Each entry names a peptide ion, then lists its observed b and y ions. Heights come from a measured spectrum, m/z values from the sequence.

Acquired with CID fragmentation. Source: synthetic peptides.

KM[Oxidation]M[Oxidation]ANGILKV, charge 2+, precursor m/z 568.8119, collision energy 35
246.1812 261 y2
265.1891 11 y5 2+
276.1376 32 b2
322.2105 13 y6 2+
333.1409 9 b6 2+
357.7291 24 y7 2+
359.2653 227 y3
389.6830 28 b7 2+
423.1730 22 b3
431.2468 17 y8 2+
472.3493 68 y4
494.2101 57 b4
504.7645 548 y9 2+
510.2725 165 b9 2+
529.3708 142 y5
608.2531 24 b5
643.4138 33 y6
665.2745 27 b6
714.4509 183 y7
778.3586 365 b7
861.4863 145 y8
891.4427 999 b8
1008.5217 255 y9
1019.5377 23 b9

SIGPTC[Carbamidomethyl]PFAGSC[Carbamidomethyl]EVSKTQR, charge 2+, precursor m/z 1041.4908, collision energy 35
355.1976 9 b4
404.2252 52 y3
456.2453 10 b5
532.3202 34 y4
547.7666 5 y9 2+
576.2773 4 y10 2+
611.7959 24 y11 2+
616.2759 23 b6
619.3522 145 y5
685.3301 28 y12 2+
713.3287 20 b7
718.4206 108 y6
733.8564 69 y13 2+
813.8718 121 y14 2+
839.8818 21 b16 2+
847.4632 24 y7
860.3971 32 b8
864.3956 23 y15 2+
912.9220 406 y16 2+
931.4342 49 b9
941.4327 999 y17 2+
988.4557 84 b10
997.9748 244 y18 2+
1007.4938 101 y8
1075.4877 12 b11
1094.5259 92 y9
1151.5474 360 y10
1222.5845 202 y11
1235.5183 7 b12
1364.5609 28 b13
1369.6528 59 y12
1463.6294 34 b14
1466.7057 786 y13
1550.6614 16 b15
1626.7363 80 y14
1678.7563 55 b16
1727.7839 27 y15
1779.8041 21 b17
1824.8367 3 y16
1881.8582 2 y17
1907.8627 50 b18

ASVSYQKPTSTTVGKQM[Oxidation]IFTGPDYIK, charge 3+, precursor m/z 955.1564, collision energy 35
345.1768 93 b4
346.6843 8 y6 2+
397.2082 18 y7 2+
423.2602 124 y3
431.2269 29 b8 2+
508.2402 50 b5
525.2667 23 b10 2+
527.2844 38 y9 2+
538.2871 36 y4
626.3144 8 b12 2+
635.3399 114 y5
636.2988 123 b6
692.3614 273 y6
704.3594 79 b14 2+
728.8788 134 y12 2+
757.3896 147 y13 2+
764.3937 109 b7
768.4069 60 b15 2+
793.4091 400 y7
806.9238 72 y14 2+
832.4361 134 b16 2+
857.4476 167 y15 2+
905.9538 266 b17 2+
940.4775 828 y8
1049.5262 118 b10
1050.5377 999 y19 2+
1053.5615 231 y9
1086.5540 175 b20 2+
1114.5852 328 y20 2+
1115.0646 328 b21 2+
1150.5739 115 b11
1163.5911 30 b22 2+
1178.6145 128 y21 2+
1200.5969 250 y10
1221.1045 358 b23 2+
1251.6216 100 b12
1260.1461 251 y22 2+
1302.6361 80 b24 2+
1303.6622 282 y23 2+
1328.6555 175 y11
1350.6899 318 b13
1359.1782 147 b25 2+
1396.7124 23 y25 2+
1407.7114 76 b14
1456.7505 36 y12
1513.7720 104 y13
1535.8064 80 b15
1612.8403 26 y14
1663.8650 8 b16
1713.8881 8 y15
1810.9004 6 b17
1814.9357 3 y16
1923.9845 8 b18

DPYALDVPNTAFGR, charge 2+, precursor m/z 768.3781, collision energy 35
232.1404 17 y2
376.1503 126 b3
379.2088 56 y3
431.2325 7 y8 2+
447.1874 261 b4
450.2459 46 y4
488.7460 6 y9 2+
545.2880 14 y10 2+
551.2936 29 y5
560.2715 416 b5
580.8066 7 y11 2+
662.3383 73 y12 2+
665.3365 34 y6
675.2985 346 b6
710.8646 37 y13 2+
762.3893 999 y7
774.3668 155 b7
861.4577 314 y8
871.4196 13 b8
976.4847 629 y9
985.4625 10 b9
1086.5103 27 b10
1089.5687 406 y10
1157.5474 50 b11
1160.6058 145 y11
1304.6157 45 b12
1323.6692 14 y12
1361.6372 12 b13

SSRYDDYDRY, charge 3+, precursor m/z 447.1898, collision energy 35
166.0899 9 b3 2+
169.5948 2 y2 2+
175.0713 66 b2
182.0812 233 y1
227.1082 17 y3 2+
247.6215 22 b4 2+
305.1350 241 b5 2+
308.6399 398 y4 2+
331.1725 80 b3
338.1823 390 y2
362.6485 666 b6 2+
366.1534 157 y5 2+
423.6669 42 y6 2+
453.2092 999 y3
494.2358 67 b4
501.6936 64 b8 2+
505.1985 34 y7 2+
579.7441 274 b9 2+
583.2491 313 y8 2+
609.2627 249 b5
616.2725 608 y4
626.7651 214 y9 2+
724.2897 350 b6
731.2995 174 y5
846.3264 12 y6
887.3530 3 b7
1002.3799 1 b8
1009.3898 1 y7

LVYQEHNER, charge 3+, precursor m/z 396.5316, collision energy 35
175.1190 6 y1
209.6059 1 y3 2+
213.1598 78 b2
278.1353 2 y4 2+
304.1616 1 y2
342.6566 3 y5 2+
376.2231 3 b3
385.6952 6 b6 2+
406.6859 4 y6 2+
418.2045 4 y3
442.7167 1 b7 2+
488.2176 999 y7 2+
504.2816 1 b4
507.2380 4 b8 2+
537.7518 58 y8 2+
555.2634 4 y4
633.3243 1 b5
684.3060 9 y5
770.3832 1 b6
812.3646 1 y6

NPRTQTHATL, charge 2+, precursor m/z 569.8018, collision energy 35
212.1030 3 b2
233.1496 34 y2
304.1867 13 y3
368.2041 14 b3
386.2034 5 y7 2+
418.2121 491 b7 2+
441.2456 67 y4
453.7307 999 b8 2+
464.2540 5 y8 2+
469.2518 8 b4
504.2545 896 b9 2+
512.7803 153 y9 2+
542.2933 77 y5
597.3104 72 b5
670.3519 15 y6
698.3580 161 b6
771.3995 14 y7
835.4169 123 b7
906.4540 61 b8
927.5007 3 y8
1007.5017 5 b9
1024.5535 3 y9

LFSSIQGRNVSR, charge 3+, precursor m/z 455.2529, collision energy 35
175.1190 7 y1
181.1133 2 y3 2+
238.1348 1 y4 2+
261.1598 157 b2
262.1510 29 y2
316.1854 3 y5 2+
348.1918 18 b3
361.2194 7 y3
408.7254 27 y7 2+
435.2238 12 b4
465.2674 22 y8 2+
475.2623 5 y4
502.2696 7 b9 2+
508.7834 54 y9 2+
548.3079 9 b5
551.8038 7 b10 2+
552.2994 999 y10 2+
595.3198 59 b11 2+
625.8336 97 y11 2+
631.3634 6 y5
676.3665 3 b6
688.3849 2 y6
733.3879 1 b7
889.4890 1 b8

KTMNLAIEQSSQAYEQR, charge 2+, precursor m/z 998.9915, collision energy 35
303.1775 74 y2
432.2201 71 y3
451.2442 3 b8 2+
475.2333 18 b4
515.2735 9 b9 2+
548.7545 12 y9 2+
588.3174 71 b5
595.2834 155 y4
602.3055 15 b11 2+
613.2758 9 y10 2+
659.3545 114 b6
666.3206 187 y5
666.3348 187 b12 2+
705.3364 12 y12 2+
761.8784 16 y13 2+
772.4386 272 b7
783.3851 11 b14 2+
794.3792 113 y6
881.4112 259 y7
884.4202 61 y15 2+
901.4811 197 b8
911.9356 18 b16 2+
934.9440 312 y16 2+
968.4432 511 y8
1029.5398 93 b9
1096.5018 438 y9
1116.5718 53 b10
1203.6038 44 b11
1225.5443 999 y10
1331.6624 88 b12
1338.6284 636 y11
1402.6995 110 b13
1409.6655 555 y12
1522.7496 124 y13
1565.7628 104 b14
1636.7925 94 y14
1694.8054 149 b15
1767.8330 60 y15
1822.8640 46 b16
1868.8807 51 y16